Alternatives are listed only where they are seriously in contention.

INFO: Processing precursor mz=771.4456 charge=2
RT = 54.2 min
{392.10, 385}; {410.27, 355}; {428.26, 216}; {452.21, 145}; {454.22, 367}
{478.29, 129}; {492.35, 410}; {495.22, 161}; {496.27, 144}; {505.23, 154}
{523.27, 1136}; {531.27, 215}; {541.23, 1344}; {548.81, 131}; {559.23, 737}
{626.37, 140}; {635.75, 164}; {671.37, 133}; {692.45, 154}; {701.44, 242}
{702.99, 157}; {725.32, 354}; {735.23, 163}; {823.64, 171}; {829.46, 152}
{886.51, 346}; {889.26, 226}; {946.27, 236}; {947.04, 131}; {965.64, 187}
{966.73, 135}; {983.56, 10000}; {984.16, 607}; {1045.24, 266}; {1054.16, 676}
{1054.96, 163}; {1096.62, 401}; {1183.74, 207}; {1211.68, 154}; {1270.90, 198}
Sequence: SLASSLPGQTK[Formyl]ILAK
ID confidence: 0.65
Lower-ranked matches: SLASSLPGQT[Formyl]KILAK (prob. 0.20)
Neutral mass: 1540.877 Da
Annotation (top candidate):
  983.56 y9
  541.23 b6-H2O
  559.23 b6
  492.35 y9^2+
  1096.62 y10
  886.51 y8
  701.44 y6
  428.26 b5-H2O
  531.27 a6
  1211.68 b12

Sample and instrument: The sample was digested using trypsin. Tandem mass spectra were obtained on LTQ Orbitrap Elite by means of CID fragmentation. Fragment tolerance: 0.5 m/z.